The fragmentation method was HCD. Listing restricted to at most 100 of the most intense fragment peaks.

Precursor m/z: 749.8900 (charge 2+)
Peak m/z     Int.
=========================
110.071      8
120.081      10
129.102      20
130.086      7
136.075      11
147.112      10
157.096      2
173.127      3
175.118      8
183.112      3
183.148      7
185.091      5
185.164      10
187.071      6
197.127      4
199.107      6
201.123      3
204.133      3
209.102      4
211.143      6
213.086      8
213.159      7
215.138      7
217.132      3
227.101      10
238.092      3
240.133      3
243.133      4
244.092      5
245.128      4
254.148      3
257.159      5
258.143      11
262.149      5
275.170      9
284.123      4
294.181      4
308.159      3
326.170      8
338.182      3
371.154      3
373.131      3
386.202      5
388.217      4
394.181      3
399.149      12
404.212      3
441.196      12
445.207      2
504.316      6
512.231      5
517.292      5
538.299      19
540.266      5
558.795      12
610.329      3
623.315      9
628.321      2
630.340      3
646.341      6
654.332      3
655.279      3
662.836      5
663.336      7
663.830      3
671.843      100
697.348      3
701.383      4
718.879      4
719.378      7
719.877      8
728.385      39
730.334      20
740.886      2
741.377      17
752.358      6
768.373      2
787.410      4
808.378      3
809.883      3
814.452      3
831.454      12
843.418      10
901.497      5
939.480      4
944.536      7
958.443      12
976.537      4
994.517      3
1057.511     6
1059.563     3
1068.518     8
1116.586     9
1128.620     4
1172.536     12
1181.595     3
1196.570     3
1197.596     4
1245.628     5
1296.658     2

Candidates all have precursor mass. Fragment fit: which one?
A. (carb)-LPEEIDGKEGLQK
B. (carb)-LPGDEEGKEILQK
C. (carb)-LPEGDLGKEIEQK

C, peptide (carb)-LPEGDLGKEIEQK. Matching the b and y ions to the spectrum gives 10 for A, 8 for B and 15 for C.

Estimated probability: 99%
What each peak is:
- 129.102: a1
- 130.086: y1-NH3
- 147.112: y1
- 157.096: b1
- 254.148: b2
- 257.159: y2-H2O
- 258.143: y2-NH3
- 275.170: y2
- 284.123: int(PEG)
- 386.202: y3-H2O
- 399.149: int(PEGD)
- 404.212: y3
- 512.231: int(PEGDL)
- 517.292: y4
- 558.795: y10++
- 623.315: y11++
- 628.321: y5-H2O
- 646.341: y5
- 662.836: y12-H2O++
- 663.336: y12-H2O++ M+1
- 671.843: y12++
- 740.886: precursor-H2O++
- 741.377: precursor-NH3++
- 831.454: y7
- 944.536: y8
- 1059.563: y9
- 1116.586: y10
- 1245.628: y11